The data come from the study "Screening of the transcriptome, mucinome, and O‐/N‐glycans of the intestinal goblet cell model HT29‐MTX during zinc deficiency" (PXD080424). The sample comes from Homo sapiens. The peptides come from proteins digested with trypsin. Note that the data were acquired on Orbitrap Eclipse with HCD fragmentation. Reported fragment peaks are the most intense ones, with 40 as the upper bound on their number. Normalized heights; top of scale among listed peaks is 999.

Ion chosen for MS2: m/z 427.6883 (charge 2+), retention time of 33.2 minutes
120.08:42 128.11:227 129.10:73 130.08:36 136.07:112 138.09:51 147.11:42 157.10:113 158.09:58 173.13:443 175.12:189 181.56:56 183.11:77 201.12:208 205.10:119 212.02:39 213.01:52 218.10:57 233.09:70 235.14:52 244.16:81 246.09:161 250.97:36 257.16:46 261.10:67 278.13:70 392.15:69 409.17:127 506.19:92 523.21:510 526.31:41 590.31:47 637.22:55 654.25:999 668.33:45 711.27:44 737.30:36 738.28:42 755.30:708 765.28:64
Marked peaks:
y1: 175.12
y2: 278.13
y3: 409.17
y4: 523.21
y5: 654.25
y6: 755.30
b2: 201.12
y1-NH3: 158.09
y2-NH3: 261.10
y3-NH3: 392.15
y4-NH3: 506.19
y5-NH3: 637.22
y6-NH3: 738.28
b2-H2O: 183.11
a2: 173.13
internal TM-CO: 205.10
internal MN-CO: 218.10
internal TM: 233.09
internal MN: 246.09
Putative peptide: VTMNMCR
Probability correct: 0.99
Modified residues: none | Calculated mass: 853.3609 Da | Bonds covered: 6 of 6 | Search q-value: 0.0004 | Taxon: Bos taurus | Observed mass: 853.362 Da | Order taken from the database: none